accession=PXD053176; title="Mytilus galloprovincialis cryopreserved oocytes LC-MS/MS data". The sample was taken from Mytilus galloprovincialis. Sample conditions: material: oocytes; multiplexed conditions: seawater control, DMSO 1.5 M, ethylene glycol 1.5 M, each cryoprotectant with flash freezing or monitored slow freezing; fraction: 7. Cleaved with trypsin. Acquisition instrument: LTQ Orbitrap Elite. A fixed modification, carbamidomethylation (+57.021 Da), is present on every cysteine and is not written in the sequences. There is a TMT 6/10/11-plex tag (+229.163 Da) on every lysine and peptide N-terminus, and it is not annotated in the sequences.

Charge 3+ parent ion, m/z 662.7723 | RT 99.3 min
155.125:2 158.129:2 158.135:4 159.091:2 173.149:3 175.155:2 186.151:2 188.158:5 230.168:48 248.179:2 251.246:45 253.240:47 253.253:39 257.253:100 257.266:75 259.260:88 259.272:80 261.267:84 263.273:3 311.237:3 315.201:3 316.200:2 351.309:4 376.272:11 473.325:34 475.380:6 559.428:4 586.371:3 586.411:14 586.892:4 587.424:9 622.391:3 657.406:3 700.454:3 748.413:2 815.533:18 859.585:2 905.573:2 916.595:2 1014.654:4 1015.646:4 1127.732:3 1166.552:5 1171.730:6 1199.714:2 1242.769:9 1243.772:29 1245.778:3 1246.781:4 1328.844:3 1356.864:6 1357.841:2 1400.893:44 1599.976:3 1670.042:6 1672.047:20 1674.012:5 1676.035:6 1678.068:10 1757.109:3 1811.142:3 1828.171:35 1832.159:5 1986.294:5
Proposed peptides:
1) KIDKLDLPK (0.90)
Calculated monoisotopic mass: 1985.3060 Da
Error: -5.5 ppm
Intensity explained: 20%
Backbone bonds with an ion: 6 of 8
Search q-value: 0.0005
From protein: VWFD domain-containing protein (MGAL_10B075027, A0A8B6DL53)
Residues: 1004-1012
Taxon: Mytilus galloprovincialis
Observed mass: 1985.295 Da
Order taken from the database: I2-D3, L5-D6
Peak assignments:
- y1, 376.272
- y2, 473.325
- y3, 586.411
- y8(2+), 700.454
- b1, 587.424
- b3, 815.533
- b4(2+), 586.892
- b6, 1400.893
- a1, 559.428
- parent, 1986.294
- intact tag, 230.168